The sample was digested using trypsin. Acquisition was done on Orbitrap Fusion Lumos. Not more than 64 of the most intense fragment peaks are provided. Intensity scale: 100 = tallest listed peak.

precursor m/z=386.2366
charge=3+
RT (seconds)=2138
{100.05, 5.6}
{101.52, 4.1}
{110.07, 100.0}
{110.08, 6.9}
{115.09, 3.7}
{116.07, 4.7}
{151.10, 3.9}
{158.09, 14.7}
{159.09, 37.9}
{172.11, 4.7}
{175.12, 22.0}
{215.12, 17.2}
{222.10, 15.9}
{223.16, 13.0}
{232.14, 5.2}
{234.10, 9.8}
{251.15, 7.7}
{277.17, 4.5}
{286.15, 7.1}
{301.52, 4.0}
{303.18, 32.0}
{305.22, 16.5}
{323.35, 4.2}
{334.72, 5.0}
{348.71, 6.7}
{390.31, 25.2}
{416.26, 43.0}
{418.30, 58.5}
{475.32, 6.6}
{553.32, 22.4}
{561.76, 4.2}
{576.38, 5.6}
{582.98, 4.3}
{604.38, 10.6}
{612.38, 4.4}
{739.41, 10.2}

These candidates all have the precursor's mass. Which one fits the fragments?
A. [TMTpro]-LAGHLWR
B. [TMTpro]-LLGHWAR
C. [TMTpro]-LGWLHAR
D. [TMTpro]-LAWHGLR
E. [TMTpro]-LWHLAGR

E fits best. How many b and y ions match? 3 for A, 3 for B, 4 for C, 3 for D and 9 for E.

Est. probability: 0.99
Peak labels: 175.12 y1 | 232.14 y2 | 303.18 y3 | 416.26 y4 | 553.32 y5 | 277.17 y5(2+) | 739.41 y6 | 418.30 b1 | 604.38 b2 | 158.09 y1-17 | 215.12 y2-17 | 286.15 y3-17 | 390.31 a1 | 576.38 a2 | 223.16 internal-HL-28 | 251.15 internal-HL | 110.07 immonium H | 159.09 immonium W | 305.22 tag ion